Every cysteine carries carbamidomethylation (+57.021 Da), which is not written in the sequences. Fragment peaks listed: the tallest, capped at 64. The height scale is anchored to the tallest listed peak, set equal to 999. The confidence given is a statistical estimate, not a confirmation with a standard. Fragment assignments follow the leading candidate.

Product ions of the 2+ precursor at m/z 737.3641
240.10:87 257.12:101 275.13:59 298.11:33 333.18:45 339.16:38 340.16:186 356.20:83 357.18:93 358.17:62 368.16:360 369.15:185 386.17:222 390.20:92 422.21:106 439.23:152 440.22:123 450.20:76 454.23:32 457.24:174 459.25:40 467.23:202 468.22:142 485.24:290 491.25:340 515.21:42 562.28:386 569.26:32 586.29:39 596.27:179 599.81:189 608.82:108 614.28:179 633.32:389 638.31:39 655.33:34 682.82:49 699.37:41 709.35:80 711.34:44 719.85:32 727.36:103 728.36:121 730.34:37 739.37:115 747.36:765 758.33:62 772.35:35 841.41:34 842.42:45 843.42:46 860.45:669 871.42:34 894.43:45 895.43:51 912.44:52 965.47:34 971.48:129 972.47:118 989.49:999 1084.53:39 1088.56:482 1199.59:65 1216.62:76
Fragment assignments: none made
Likeliest peptide: no reliable match

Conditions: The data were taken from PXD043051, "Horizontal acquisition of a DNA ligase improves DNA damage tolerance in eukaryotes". Organism: Adineta vaga. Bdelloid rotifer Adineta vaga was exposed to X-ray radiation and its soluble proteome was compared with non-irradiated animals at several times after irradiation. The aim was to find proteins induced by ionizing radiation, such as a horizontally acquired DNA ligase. Conditions of this sample: material: whole animal soluble protein extract. Proteins were cut into peptides with trypsin. Recorded on timsTOF Pro.